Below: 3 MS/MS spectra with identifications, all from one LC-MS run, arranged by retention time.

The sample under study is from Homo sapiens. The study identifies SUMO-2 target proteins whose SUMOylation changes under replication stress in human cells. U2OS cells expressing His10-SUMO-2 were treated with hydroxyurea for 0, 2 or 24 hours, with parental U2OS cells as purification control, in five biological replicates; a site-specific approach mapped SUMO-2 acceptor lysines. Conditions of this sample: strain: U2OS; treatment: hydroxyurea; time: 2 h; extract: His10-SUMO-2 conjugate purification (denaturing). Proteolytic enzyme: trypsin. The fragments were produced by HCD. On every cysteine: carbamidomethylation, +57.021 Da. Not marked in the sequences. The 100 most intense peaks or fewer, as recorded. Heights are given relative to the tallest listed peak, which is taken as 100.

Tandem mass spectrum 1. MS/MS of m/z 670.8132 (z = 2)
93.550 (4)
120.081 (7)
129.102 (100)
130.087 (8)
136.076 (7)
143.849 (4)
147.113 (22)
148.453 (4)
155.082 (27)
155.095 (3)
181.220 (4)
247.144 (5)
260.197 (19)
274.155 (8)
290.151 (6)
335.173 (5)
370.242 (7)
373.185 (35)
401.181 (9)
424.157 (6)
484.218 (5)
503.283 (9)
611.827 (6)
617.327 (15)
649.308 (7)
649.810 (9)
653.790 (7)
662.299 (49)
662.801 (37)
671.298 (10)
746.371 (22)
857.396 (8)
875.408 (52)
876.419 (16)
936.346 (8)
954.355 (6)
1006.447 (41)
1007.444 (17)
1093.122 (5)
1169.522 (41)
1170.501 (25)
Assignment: [+43.0058]-KYMEENDQLK, 99%
Labelled peaks: 129.102 [y1-H2O], 130.087 [y1-NH3], 136.076 [Imm-Y], 147.113 [y1], 260.197 [y2], 335.173 [b2], 424.157 [internal-YME], 503.283 [y4], 617.327 [y5], 662.299 [precursor-NH3++], 662.801 [precursor-NH3++ 13C], 746.371 [y6], 857.396 [y7-H2O], 875.408 [y7], 876.419 [y7 13C], 936.346 [b7-NH3], 1006.447 [y8], 1007.444 [y8 13C], 1169.522 [y9]

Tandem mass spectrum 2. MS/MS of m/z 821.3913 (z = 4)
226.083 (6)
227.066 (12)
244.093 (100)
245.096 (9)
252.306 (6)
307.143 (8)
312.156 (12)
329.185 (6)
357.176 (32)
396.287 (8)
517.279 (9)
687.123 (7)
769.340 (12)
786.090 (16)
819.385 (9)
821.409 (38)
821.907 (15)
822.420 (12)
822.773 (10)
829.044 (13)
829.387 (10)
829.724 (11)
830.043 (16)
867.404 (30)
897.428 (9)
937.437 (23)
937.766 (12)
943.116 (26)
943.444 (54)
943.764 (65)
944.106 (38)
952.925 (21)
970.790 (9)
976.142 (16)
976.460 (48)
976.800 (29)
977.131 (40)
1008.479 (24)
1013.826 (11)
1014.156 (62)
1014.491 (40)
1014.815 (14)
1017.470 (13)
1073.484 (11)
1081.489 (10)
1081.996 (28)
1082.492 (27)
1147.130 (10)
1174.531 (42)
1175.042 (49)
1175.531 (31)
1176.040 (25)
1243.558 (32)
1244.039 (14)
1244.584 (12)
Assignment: DQLVTQLHWQENGPTFSSTPYRYQACR, 90%
Labelled peaks: 226.083 [b2-H2O], 227.066 [b2-NH3], 244.093 [b2], 245.096 [b2 13C], 329.185 [a3], 357.176 [b3], 829.044 [y20+++], 867.404 [y14++], 943.116 [y23+++], 943.444 [y23+++ 13C], 952.925 [y16++], 976.142 [y24+++], 1013.826 [y25+++], 1017.470 [y17++], 1081.489 [y18++], 1174.531 [y19++], 1175.042 [y19++ 13C]

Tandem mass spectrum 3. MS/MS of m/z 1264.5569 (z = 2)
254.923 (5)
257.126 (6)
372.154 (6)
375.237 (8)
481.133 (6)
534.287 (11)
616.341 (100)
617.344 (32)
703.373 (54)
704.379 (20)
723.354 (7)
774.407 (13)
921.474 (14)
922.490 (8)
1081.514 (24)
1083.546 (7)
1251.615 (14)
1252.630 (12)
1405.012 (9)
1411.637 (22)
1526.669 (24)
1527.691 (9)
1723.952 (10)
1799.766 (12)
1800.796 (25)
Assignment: VEDGAQQCLDCGLCFASPGSLSR as its M+1 isotope, 90%
Labelled peaks: 257.126 [internal-QQ], 372.154 [internal-DGAQ], 375.237 [y3], 616.341 [y6], 617.344 [y6 13C], 703.373 [y7], 704.379 [y7 13C], 774.407 [y8], 921.474 [y9], 1081.514 [y10], 1251.615 [y12], 1411.637 [y13], 1526.669 [y14], 1799.766 [y16]